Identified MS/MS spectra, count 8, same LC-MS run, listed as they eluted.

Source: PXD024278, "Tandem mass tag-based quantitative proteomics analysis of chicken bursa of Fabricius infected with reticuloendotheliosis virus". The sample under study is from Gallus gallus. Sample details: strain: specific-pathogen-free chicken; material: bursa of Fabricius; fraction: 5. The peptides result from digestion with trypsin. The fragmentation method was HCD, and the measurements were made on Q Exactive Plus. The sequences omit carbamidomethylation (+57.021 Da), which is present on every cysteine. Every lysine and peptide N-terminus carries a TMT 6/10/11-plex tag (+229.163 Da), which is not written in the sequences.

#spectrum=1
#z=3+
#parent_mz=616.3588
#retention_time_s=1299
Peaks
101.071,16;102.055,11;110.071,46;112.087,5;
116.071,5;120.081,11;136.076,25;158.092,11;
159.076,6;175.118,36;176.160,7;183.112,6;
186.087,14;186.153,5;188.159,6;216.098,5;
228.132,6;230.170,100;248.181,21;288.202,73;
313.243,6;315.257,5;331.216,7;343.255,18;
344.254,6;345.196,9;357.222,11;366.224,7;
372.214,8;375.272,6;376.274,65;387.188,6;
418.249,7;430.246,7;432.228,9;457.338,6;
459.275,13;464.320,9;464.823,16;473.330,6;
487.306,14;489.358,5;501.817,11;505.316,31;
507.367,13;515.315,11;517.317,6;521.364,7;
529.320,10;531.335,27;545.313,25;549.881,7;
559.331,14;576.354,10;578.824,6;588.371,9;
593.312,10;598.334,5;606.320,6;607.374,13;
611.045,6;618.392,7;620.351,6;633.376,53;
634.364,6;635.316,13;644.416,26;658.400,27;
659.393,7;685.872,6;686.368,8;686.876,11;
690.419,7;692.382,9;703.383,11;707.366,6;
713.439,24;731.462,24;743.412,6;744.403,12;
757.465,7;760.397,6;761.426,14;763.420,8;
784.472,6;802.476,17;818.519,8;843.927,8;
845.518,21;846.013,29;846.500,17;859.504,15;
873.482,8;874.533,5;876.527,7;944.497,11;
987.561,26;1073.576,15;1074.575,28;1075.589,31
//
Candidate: TSLLSAGQVQGAEK - 99%
Molecular formula: C74[13C]8H141N19[15N]2O26
Mass error: -1.1 ppm
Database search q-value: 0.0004
Source protein: DIS3-like exonuclease 2 (DIS3L2, A0A8V0Z2M1)
Position in protein: 221-234
Organism: Gallus gallus
Fragment matches:
m/z 230.170: cleaved tag
m/z 376.274: y1
m/z 633.376: y4
m/z 505.316: y2
m/z 531.335: b3
m/z 644.416: b4
m/z 987.561: b8
m/z 713.439: b5-H2O
m/z 802.476: b6
m/z 101.071: Q immonium
m/z 859.504: b7
m/z 487.306: y2-H2O
m/z 761.426: y5
m/z 559.331: y3-NH3
m/z 744.403: y5-NH3
m/z 102.055: E immonium
m/z 576.354: y3
m/z 372.214: y5-H2O^2
m/z 418.249: b2
m/z 331.216: b1
m/z 784.472: b6-H2O
m/z 743.412: y5-H2O
m/z 216.098: internal-SAG

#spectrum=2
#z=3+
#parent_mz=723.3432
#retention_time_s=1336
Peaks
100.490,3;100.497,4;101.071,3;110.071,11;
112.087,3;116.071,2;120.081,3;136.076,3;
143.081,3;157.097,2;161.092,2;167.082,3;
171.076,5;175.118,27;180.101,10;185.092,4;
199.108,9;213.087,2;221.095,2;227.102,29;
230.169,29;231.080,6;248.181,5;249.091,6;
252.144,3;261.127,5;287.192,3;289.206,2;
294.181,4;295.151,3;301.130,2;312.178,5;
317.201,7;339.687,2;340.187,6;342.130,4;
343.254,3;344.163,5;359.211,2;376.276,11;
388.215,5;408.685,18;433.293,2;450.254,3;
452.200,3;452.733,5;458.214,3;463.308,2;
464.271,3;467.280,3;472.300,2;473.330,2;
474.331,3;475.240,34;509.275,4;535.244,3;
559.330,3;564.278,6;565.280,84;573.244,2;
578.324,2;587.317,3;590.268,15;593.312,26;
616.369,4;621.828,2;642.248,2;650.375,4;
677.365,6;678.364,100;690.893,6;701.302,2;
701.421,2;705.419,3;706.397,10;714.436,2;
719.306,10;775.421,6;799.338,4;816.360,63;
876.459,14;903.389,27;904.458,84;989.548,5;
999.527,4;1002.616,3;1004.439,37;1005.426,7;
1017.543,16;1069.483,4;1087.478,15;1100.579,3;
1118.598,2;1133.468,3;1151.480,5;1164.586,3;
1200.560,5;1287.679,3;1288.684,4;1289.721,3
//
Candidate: GYDLPELM(ox)TSPEDYHR - 99%
Molecular formula: C92[13C]4H143N22[15N]O32S
Mass error: -0.8 ppm
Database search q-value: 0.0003
Fragment matches:
m/z 678.364: b4
m/z 904.458: b6
m/z 565.280: b3
m/z 816.360: y6
m/z 1004.439: y8
m/z 475.240: y3
m/z 230.169: cleaved tag
m/z 227.102: internal-PE
m/z 903.389: y7
m/z 175.118: y1
m/z 408.685: y6^2
m/z 1017.543: b7
m/z 590.268: y4
m/z 1087.478: y9-CH4SO
m/z 876.459: a6
m/z 110.071: H immonium
m/z 719.306: y5
m/z 199.108: internal-PE-CO
m/z 231.080: internal-M(ox)T-H2O
m/z 249.091: internal-M(ox)T
m/z 775.421: b5
m/z 340.187: internal-LPE
m/z 1200.560: y10-CH4SO
m/z 989.548: a7
m/z 312.178: y2
m/z 1151.480: y9
m/z 261.127: internal-LM(ox)
m/z 342.130: internal-PED
m/z 185.092: internal-SP
m/z 799.338: y6-NH3
m/z 999.527: b7-H2O
m/z 452.200: y7^2
m/z 287.192: b1
m/z 1133.468: y9-H2O
m/z 450.254: b2
m/z 1164.586: b8
m/z 136.076: Y immonium
m/z 1100.579: b8-CH4SO
m/z 295.151: y2-NH3
m/z 458.214: y3-NH3
m/z 167.082: internal-SP-H2O
m/z 112.087: R-NH3 immonium
m/z 701.302: y5-H2O
m/z 157.097: internal-SP-CO
m/z 642.248: internal-PEDYH
m/z 221.095: internal-M(ox)T-CO
m/z 301.130: internal-YH
m/z 573.244: y4-NH3

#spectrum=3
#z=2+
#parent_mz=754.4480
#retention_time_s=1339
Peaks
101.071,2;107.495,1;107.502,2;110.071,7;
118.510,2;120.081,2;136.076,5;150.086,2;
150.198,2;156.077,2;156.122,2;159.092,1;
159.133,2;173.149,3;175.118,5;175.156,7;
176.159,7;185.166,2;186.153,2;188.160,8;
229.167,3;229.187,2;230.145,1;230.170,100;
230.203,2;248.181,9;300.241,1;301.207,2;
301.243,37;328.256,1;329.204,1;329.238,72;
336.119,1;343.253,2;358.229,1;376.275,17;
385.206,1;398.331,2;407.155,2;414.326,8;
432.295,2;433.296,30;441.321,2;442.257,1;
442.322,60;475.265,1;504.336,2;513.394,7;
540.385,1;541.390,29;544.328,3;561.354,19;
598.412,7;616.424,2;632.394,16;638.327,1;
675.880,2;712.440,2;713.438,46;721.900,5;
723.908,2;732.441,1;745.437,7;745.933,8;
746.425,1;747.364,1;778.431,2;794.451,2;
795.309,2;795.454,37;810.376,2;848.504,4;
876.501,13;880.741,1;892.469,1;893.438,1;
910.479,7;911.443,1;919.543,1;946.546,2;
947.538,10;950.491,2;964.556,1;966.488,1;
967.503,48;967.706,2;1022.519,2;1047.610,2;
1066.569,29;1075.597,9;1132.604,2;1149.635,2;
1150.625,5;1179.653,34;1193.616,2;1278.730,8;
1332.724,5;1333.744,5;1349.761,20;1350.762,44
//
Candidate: VLVGDYAQGK - 99%
Molecular formula: C63[13C]8H116N14[15N]2O19
Mass error: +0.2 ppm
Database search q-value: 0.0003
Fragment matches:
m/z 230.170: cleaved tag
m/z 329.238: b1
m/z 442.322: b2
m/z 967.503: y7
m/z 713.438: b5
m/z 795.454: y5
m/z 301.243: a1
m/z 1179.653: y9
m/z 433.296: y2
m/z 541.390: b3
m/z 1066.569: y8
m/z 561.354: y3
m/z 376.275: y1
m/z 632.394: y4
m/z 876.501: b6
m/z 947.538: b7
m/z 1075.597: b8
m/z 745.933: precursor-NH3^2
m/z 414.326: a2
m/z 910.479: y6
m/z 513.394: a3
m/z 745.437: precursor-H2O^2
m/z 598.412: b4
m/z 136.076: Y immonium
m/z 848.504: a6
m/z 544.328: y3-NH3
m/z 778.431: y5-NH3
m/z 101.071: Q immonium
m/z 407.155: internal-GDYA
m/z 892.469: y6-H2O
m/z 385.206: internal-LVGD
m/z 336.119: internal-GDY
m/z 919.543: a7

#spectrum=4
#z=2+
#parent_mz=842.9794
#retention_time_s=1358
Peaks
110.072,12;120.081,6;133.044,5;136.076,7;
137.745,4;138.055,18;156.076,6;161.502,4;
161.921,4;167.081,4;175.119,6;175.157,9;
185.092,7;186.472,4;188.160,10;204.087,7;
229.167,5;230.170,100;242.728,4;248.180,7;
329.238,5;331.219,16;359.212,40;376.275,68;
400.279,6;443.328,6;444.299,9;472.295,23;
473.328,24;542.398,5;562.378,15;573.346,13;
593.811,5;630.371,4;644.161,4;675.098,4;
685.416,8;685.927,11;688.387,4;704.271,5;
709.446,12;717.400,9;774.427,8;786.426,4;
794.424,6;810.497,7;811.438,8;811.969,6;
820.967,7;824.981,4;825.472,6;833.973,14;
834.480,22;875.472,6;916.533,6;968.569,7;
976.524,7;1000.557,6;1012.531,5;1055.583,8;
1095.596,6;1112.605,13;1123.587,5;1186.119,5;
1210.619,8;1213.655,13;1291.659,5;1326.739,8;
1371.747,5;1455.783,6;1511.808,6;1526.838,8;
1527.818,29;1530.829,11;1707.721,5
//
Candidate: ELTGSGTTFSVK - 99%
Molecular formula: C69[13C]8H127N15[15N]2O24
Mass error: -0.4 ppm
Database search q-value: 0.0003
Source protein: Bromodomain containing 1 (BRD1, A0A8V0Y7Q1)
Position in protein: 426-437
Organism: Gallus gallus
Fragment matches:
m/z 230.170: cleaved tag
m/z 376.275: y1
m/z 359.212: b1
m/z 472.295: b2
m/z 834.480: precursor-NH3^2
m/z 331.219: a1
m/z 562.378: y3
m/z 833.973: precursor-H2O^2
m/z 1213.655: y10
m/z 1112.605: y9
m/z 573.346: b3
m/z 709.446: y4
m/z 444.299: a2
m/z 717.400: b5
m/z 774.427: b6
m/z 1055.583: y8
m/z 1326.739: y11
m/z 1210.619: b10
m/z 810.497: y5
m/z 968.569: y7
m/z 976.524: b8
m/z 875.472: b7
m/z 1095.596: y9-NH3
m/z 120.081: F immonium
m/z 1123.587: b9
m/z 1291.659: b11-H2O
m/z 630.371: b4

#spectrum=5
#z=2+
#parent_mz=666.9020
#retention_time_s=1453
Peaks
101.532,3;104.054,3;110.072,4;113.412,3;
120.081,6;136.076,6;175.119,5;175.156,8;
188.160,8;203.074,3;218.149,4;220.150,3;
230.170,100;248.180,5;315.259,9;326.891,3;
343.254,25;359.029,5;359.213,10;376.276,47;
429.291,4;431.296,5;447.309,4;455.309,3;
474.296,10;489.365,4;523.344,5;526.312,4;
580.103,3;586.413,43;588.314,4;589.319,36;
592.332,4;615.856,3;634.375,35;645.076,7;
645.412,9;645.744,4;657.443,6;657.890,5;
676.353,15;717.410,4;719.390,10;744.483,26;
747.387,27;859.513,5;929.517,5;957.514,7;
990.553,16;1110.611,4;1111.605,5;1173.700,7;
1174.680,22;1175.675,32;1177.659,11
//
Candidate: LMDSAPLK - 99%
Molecular formula: C54[13C]8H107N11[15N]2O16S
Mass error: +0.4 ppm
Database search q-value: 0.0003
Source protein: CXXC motif containing zinc binding protein (CZIB, R4GKJ0)
Position in protein: 48-55
Organism: Gallus gallus
Fragment matches:
m/z 230.170: cleaved tag
m/z 376.276: y1
m/z 586.413: y3
m/z 589.319: b3
m/z 747.387: b5
m/z 744.483: y5
m/z 343.254: b1
m/z 990.553: y7
m/z 676.353: b4
m/z 474.296: b2
m/z 315.259: a1
m/z 957.514: b7
m/z 657.443: y4
m/z 859.513: y6
m/z 657.890: precursor-H2O^2
m/z 489.365: y2
m/z 104.054: M immonium

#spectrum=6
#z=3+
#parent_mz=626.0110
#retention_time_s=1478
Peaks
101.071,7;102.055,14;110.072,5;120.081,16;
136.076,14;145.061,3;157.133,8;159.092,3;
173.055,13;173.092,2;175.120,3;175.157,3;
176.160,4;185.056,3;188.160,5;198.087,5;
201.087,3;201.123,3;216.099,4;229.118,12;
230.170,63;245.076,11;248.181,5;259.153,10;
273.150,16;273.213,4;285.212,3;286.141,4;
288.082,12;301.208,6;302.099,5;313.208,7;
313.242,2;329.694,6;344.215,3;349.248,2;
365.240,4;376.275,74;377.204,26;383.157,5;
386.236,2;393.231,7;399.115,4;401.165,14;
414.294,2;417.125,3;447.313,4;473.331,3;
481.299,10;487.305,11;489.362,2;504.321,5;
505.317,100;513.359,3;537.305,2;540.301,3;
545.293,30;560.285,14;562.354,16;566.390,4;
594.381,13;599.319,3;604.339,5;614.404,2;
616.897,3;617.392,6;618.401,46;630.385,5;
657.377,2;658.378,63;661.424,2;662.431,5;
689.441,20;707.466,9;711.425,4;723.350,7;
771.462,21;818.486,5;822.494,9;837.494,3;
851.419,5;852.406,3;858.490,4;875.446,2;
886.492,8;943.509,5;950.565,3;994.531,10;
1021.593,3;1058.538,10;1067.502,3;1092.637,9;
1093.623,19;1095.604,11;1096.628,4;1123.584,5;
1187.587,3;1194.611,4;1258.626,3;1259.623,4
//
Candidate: M(ox)PAILDGDEAIEK - 99%
Molecular formula: C76[13C]8H140N16[15N]2O27S
Mass error: +2.5 ppm
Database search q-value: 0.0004
Source protein: Abasic site processing protein HMCES (HMCES, Q5ZJT1)
Position in protein: 205-217
Organism: Gallus gallus
Fragment matches:
m/z 505.317: y2
m/z 376.275: y1
m/z 658.378: b4
m/z 230.170: cleaved tag
m/z 618.401: y3
m/z 545.293: b3
m/z 377.204: b1
m/z 771.462: b5
m/z 689.441: y4
m/z 102.055: E immonium
m/z 401.165: internal-LDGD
m/z 594.381: b4-CH4SO
m/z 173.055: internal-DG
m/z 229.118: internal-LD
m/z 288.082: internal-DGD
m/z 487.305: y2-H2O
m/z 245.076: internal-DE
m/z 1058.538: b8
m/z 481.299: b3-CH4SO
m/z 822.494: b6-CH4SO
m/z 707.466: b5-CH4SO
m/z 886.492: b6
m/z 302.099: internal-GDE
m/z 818.486: y5
m/z 1123.584: b9-CH4SO
m/z 630.385: a4
m/z 943.509: b7
m/z 286.141: internal-LDG
m/z 858.490: a6
m/z 1259.623: b10 13C
m/z 1194.611: b10-CH4SO
m/z 201.123: internal-LD-CO
m/z 201.087: internal-EA
m/z 417.125: internal-DGDE
m/z 1187.587: b9
m/z 1258.626: b10
m/z 145.061: internal-DG-CO
m/z 173.092: internal-EA-CO

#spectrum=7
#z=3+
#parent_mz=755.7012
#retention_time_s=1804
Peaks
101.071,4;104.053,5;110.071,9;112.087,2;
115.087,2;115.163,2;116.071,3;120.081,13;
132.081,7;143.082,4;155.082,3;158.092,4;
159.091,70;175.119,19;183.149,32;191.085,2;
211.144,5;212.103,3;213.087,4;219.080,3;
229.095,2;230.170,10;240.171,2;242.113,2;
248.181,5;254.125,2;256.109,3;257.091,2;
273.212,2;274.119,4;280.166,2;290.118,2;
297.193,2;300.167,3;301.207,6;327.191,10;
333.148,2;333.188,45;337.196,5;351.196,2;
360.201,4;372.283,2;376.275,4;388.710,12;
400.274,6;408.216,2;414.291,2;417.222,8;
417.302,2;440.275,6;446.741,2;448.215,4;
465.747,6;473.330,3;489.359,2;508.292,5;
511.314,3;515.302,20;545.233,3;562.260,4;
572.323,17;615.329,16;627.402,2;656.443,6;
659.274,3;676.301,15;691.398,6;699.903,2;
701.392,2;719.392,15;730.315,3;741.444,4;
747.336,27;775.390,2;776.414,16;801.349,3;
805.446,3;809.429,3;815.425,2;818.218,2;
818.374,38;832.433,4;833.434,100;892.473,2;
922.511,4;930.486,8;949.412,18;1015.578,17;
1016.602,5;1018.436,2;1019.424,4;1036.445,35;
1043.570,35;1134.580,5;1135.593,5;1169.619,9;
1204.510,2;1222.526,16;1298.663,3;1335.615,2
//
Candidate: AVDGFGGPIWSMAANNDGTR - 99%
Molecular formula: C95[13C]4H150N27[15N]O31S
Mass error: -1.3 ppm
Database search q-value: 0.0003
Source protein: UTP4 small subunit processome component (UTP4, A0A8V0XWI9)
Position in protein: 89-108
Organism: Gallus gallus
Fragment matches:
m/z 833.434: b7
m/z 159.091: W immonium
m/z 333.188: y3
m/z 818.374: y8
m/z 1043.570: b9
m/z 1036.445: y10
m/z 183.149: internal-PI-CO
m/z 747.336: y7
m/z 515.302: b3
m/z 175.119: y1
m/z 949.412: y9
m/z 1015.578: a9
m/z 572.323: b4
m/z 1222.526: y11
m/z 776.414: b6
m/z 719.392: b5
m/z 676.301: y6
m/z 120.081: F immonium
m/z 230.170: cleaved tag
m/z 930.486: b8
m/z 400.274: b2
m/z 691.398: a5
m/z 301.207: b1
m/z 104.053: M immonium
m/z 211.144: internal-PI
m/z 1019.424: y10-NH3
m/z 562.260: y5
m/z 158.092: y1-NH3
m/z 143.082: internal-AA
m/z 448.215: y4
m/z 274.119: internal-WS
m/z 155.082: internal-GP
m/z 219.080: internal-SM
m/z 545.233: y5-NH3
m/z 801.349: y8-NH3
m/z 659.274: y6-NH3
m/z 1298.663: b11-H2O
m/z 730.315: y7-NH3
m/z 256.109: internal-WS-H2O
m/z 212.103: internal-GGP
m/z 815.425: b7-H2O
m/z 1335.615: y12
m/z 115.087: internal-AA-CO
m/z 273.212: a1
m/z 372.283: a2
m/z 1204.510: y11-H2O
m/z 290.118: internal-SMA
m/z 1018.436: y10-H2O
m/z 112.087: R-NH3 immonium
m/z 191.085: internal-SM-CO

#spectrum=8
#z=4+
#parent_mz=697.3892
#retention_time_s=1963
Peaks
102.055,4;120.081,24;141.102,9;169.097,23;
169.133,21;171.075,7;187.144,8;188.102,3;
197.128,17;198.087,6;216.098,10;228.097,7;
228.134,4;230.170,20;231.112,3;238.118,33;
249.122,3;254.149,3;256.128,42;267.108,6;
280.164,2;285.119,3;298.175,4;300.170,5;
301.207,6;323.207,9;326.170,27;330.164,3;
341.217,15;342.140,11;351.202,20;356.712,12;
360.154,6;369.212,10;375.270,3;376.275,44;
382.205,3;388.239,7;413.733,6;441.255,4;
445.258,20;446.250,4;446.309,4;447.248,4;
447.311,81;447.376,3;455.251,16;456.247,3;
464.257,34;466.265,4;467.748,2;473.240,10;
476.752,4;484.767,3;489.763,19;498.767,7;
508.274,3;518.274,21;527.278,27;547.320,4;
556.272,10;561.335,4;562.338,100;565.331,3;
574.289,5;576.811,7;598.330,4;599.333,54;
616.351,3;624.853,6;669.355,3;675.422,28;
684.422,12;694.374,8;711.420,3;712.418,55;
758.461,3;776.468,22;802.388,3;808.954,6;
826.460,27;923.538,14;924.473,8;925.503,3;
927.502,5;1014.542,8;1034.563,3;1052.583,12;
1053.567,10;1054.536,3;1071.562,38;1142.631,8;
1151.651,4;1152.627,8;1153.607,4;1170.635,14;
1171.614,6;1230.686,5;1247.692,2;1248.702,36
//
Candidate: ASGPGLNTSGVPASLPVEFTIDAK - 99%
Molecular formula: C119[13C]8H206N28[15N]2O39
Mass error: +0.3 ppm
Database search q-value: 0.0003
Fragment matches:
m/z 562.338: y3
m/z 447.311: y2
m/z 712.418: b6
m/z 599.333: b5
m/z 376.275: y1
m/z 256.128: internal-PAS
m/z 1071.562: b10
m/z 1248.702: y9
m/z 238.118: internal-PAS-H2O
m/z 675.422: y4
m/z 826.460: b7
m/z 326.170: internal-PVE
m/z 120.081: F immonium
m/z 169.097: internal-PA
m/z 776.468: y5
m/z 169.133: internal-VP-CO
m/z 445.258: b3
m/z 230.170: cleaved tag
m/z 197.128: internal-VP
m/z 1170.635: b11
m/z 923.538: y6
m/z 1052.583: y7
m/z 684.422: a6
m/z 369.212: internal-PASL
m/z 216.098: internal-NT
m/z 473.240: internal-PVEF
m/z 141.102: internal-PA-CO
m/z 1152.627: b11-H2O
m/z 1142.631: a11
m/z 1014.542: b9
m/z 388.239: b2
m/z 198.087: internal-NT-H2O
m/z 808.954: y13^2
m/z 624.853: y9^2
m/z 301.207: b1
m/z 574.289: internal-PVEFT
m/z 927.502: b8
m/z 1230.686: y9-H2O
m/z 228.134: internal-LN
m/z 1153.607: b11-NH3
m/z 102.055: E immonium
m/z 298.175: internal-SLP
m/z 466.265: internal-PASLP
m/z 1151.651: y8
m/z 1054.536: b10-NH3
m/z 249.122: internal-FT
m/z 382.205: internal-PGLN
m/z 758.461: y5-H2O
m/z 231.112: internal-FT-H2O
m/z 254.149: internal-GVP
m/z 565.331: internal-PASLPV
m/z 188.102: internal-NT-CO
m/z 1034.563: y7-H2O
m/z 330.164: internal-TID
m/z 280.164: internal-SLP-H2O